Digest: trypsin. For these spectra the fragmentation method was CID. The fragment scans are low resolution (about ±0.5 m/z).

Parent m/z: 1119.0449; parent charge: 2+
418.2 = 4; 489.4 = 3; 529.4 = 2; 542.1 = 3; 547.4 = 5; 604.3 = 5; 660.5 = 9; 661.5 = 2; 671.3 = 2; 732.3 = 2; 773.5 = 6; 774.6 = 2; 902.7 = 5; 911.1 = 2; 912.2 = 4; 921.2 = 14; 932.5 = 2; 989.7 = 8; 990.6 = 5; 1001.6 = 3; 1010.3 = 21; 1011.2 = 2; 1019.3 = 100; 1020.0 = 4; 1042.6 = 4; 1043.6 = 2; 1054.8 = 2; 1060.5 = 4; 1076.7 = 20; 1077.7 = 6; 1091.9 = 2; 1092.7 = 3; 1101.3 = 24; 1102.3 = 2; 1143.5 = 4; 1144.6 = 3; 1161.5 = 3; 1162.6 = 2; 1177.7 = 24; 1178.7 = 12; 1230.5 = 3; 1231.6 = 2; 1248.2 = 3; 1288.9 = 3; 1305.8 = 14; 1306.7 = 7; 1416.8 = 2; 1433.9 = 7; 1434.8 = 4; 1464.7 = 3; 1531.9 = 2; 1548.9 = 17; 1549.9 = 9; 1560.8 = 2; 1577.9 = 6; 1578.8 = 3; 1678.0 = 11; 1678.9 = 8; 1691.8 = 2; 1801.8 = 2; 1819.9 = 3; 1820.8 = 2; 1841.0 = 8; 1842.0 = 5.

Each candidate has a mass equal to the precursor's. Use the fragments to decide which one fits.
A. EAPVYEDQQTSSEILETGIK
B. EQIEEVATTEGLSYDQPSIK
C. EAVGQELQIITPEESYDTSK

A

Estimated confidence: near certain
Annotated peaks: 418.2 y4, 529.4 y5-H2O, 547.4 y5, 660.5 y6, 773.5 y7, 774.6 y7 13C, 902.7 y8, 921.2 y16^2, 932.5 b8, 989.7 y9, 990.6 y9 13C, 1010.3 y18-H2O^2, 1019.3 y18^2, 1042.6 b9-H2O, 1060.5 b9, 1076.7 y10, 1077.7 y10 13C, 1161.5 b10, 1162.6 b10 13C, 1177.7 y11, 1178.7 y11 13C, 1288.9 y12-NH3, 1305.8 y12, 1306.7 y12 13C, 1416.8 y13-NH3, 1433.9 y13, 1434.8 y13 13C, 1464.7 b13, 1548.9 y14, 1549.9 y14 13C, 1560.8 b14-NH3, 1577.9 b14, 1578.8 b14 13C, 1678.0 y15, 1678.9 y15 13C, 1819.9 b16, 1820.8 b16 13C, 1841.0 y16, 1842.0 y16 13C